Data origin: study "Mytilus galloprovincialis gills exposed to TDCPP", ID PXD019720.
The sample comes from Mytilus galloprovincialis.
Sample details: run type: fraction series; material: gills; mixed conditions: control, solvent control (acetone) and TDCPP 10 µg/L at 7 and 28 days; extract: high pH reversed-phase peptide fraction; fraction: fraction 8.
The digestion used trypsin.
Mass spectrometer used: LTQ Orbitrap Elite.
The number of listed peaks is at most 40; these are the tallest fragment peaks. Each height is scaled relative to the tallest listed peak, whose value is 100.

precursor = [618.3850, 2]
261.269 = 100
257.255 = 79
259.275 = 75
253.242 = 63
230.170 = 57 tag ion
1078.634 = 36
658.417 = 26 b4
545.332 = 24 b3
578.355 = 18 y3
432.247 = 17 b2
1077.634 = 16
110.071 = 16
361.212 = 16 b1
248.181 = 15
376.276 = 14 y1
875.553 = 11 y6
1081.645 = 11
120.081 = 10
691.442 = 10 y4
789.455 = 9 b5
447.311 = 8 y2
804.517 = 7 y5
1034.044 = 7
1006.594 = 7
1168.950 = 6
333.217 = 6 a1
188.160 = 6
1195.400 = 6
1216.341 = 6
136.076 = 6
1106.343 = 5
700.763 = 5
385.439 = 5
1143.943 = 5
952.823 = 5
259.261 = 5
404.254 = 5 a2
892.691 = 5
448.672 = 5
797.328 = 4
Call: (+229.16)-MALLMAK(+229.16) - 99%
Mods: a TMT 6/10/11-plex tag on the N-terminus and a TMT 6/10/11-plex tag on K7 | Formula: C50[13C]8H104N10[15N]2O12S2 | Theoretical neutral mass: 1234.7547 Da | Precursor mass error: +0.6 ppm | Share of listed intensity explained: 31% | From protein: Vinculin (MGAL_10B058989, A0A8B6BJ49) | Observed mass: 1234.755 Da | Order not fixed by the main ion series: none